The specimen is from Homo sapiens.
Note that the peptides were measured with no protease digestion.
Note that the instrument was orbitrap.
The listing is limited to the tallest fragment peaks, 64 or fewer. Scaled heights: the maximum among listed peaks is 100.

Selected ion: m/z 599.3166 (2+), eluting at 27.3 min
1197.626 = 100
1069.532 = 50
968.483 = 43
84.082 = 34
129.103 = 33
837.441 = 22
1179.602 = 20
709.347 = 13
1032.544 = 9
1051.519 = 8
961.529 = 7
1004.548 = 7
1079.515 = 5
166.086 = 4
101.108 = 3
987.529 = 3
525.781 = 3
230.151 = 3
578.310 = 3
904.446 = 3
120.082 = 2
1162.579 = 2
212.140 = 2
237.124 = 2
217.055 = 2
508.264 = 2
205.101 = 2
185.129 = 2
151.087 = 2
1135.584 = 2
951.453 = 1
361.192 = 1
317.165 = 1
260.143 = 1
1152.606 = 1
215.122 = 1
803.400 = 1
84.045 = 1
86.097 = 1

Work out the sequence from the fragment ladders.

Precursor neutral mass is 1196.619 Da (m/z 599.3166, charge state 2+).

The y series is read from the C-terminus and starts from water plus a proton (19.018):
y1 166.086: +147.068 = F
y2 237.124: +71.038 = A
y ion 578.310: +341.186 = an unassigned stretch
y ion 709.347: +131.037 = M
y ion 837.441: +128.094 = K
y ion 968.483: +131.042 = M
y ion 1069.532: +101.049 = T
From the final y ion to the full peptide (MH+): 128.09 = K

We read the b series from the N-terminus, starting from a proton (1.007):
b2 230.151: +229.144 = a gap (could be K + T, in either order)
b3 361.192: +131.041 = M
b ion 1032.544: +671.352 = an unassigned stretch
End of the b ladder to MH+ - H2O: 147.07 = F

What the steps support is KTMKM(341.186 Da)AF; they leave the rest open.

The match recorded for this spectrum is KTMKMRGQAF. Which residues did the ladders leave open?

341.186: RGQ, 341.181 by calculation
Peptide mass: 1196.616 Da (calculated).

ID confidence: almost certain, 99%
Explained peaks: 166.086 is y1, 237.124 is y2, 578.310 is y5, 709.347 is y6, 837.441 is y7, 968.483 is y8, 1069.532 is y9, 230.151 is b2, 361.192 is b3, 1032.544 is b9, 951.453 is y8-NH3, 1051.519 is y9-H2O, 212.140 is b2-H2O, 508.264 is b9-NH3²⁺, 101.108 is a1, 1004.548 is a9, 1197.626 is p, 260.143 is internal-MK, 84.045 is immonium Q-NH3, 84.082 is immonium K-NH3, 120.082 is immonium F